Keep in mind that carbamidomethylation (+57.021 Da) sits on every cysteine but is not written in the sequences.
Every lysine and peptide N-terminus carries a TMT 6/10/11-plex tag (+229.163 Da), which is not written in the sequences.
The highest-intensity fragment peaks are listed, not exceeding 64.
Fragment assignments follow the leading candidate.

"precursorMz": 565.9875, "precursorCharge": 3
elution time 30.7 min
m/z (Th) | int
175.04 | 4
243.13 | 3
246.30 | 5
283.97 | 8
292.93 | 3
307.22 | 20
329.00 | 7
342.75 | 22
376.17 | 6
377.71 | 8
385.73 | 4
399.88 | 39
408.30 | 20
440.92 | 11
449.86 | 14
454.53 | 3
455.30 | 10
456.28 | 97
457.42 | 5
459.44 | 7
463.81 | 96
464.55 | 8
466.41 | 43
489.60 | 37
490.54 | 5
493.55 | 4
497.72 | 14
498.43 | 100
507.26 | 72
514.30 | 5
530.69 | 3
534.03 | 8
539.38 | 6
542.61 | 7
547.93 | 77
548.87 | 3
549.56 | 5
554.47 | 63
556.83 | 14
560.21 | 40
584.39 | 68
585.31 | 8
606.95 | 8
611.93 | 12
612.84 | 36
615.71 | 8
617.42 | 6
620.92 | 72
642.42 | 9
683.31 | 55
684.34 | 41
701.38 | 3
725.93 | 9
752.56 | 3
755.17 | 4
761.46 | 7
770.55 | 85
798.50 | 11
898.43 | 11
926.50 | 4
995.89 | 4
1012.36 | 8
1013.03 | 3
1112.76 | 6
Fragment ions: 175.04 -> y(1), 246.30 -> y(2), 456.28 -> y(4), 584.39 -> y(5), 292.93 -> y(5)^2, 683.31 -> y(6), 770.55 -> y(7), 385.73 -> y(7)^2, 898.43 -> y(8), 449.86 -> y(8)^2, 1012.36 -> y(9), 542.61 -> y(10)^2, 466.41 -> b(2), 307.22 -> b(3)^2, 798.50 -> b(5), 399.88 -> b(5)^2, 926.50 -> b(6), 463.81 -> b(6)^2, 1112.76 -> b(8), 556.83 -> b(8)^2, 620.92 -> b(9)^2, 725.93 -> b(11)^2, 761.46 -> b(12)^2, 440.92 -> y(8)-18^2, 547.93 -> b(8)-18^2, 611.93 -> b(9)-18^2, 507.26 -> b(7)^2 or y(9)^2, 560.21 -> precursor-18^3, 457.42 -> y(4) 13C
Top candidate: VHFANQSVQPLAR
Est. probability: 0.99
PTMs: only the fixed ones
Elemental formula: C73[13C]4H123N22[15N]O20
Cleavages seen: 10 of 12
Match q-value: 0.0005
From protein: Cilia- and flagella-associated protein 36 (Cfap36, Q8C6E0)
Taxon: Mus musculus
Precursor neutral mass: 1694.941 Da

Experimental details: The study covers Homo sapiens and Mus musculus. Recorded for this sample: material: sorted blood reticulocytes; method: TMT multiplexed, SPS-MS3 with FAIMS; fraction: BPRP fraction 11. The peptides come from proteins digested with trypsin. The method of fragmentation was CID. Low-resolution MS/MS; allow 0.5 m/z on fragment masses.